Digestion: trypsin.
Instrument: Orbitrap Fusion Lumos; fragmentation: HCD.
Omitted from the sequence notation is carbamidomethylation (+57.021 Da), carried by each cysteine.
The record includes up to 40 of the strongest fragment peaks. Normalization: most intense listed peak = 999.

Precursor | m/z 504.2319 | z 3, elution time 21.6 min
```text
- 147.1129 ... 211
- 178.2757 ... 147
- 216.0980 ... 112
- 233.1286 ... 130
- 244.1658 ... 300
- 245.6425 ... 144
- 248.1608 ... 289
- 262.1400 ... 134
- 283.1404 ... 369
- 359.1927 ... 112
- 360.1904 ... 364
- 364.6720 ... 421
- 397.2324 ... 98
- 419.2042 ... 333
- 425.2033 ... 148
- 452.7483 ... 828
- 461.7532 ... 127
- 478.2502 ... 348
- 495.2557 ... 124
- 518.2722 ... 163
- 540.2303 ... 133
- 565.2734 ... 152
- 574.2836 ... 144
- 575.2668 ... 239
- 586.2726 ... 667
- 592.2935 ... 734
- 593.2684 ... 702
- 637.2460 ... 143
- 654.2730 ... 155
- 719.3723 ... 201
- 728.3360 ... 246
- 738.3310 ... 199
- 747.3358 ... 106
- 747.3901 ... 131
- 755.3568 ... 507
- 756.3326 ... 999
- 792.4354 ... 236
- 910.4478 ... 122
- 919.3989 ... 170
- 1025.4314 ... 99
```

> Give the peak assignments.
147.11 is y1, 216.10 is int NT, 248.16 is y2, 359.19 is y3-H2O, 478.25 is y4, 565.27 is a5, 574.28 is y5-H2O, 592.29 is y5, 593.27 is b5, 728.34 is a6, 755.36 is y6, 756.33 is b6, 919.40 is b7

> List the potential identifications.
1. DGRTYYYNTETK (0.99)

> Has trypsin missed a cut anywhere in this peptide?
Count: 1. Location: after R3.

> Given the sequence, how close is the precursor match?
Referenced to the computed m/z of 504.2318, the error is +0.2 ppm.

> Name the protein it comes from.
Pre-mRNA-processing factor 40 homolog A (PRPF40A, O75400, Homo sapiens), residues 153 to 164 (not unique: other genes encoding it, 1).

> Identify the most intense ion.
It is b6 at m/z 756.3326: the first 6 residues (DGRTYY), charge 1+.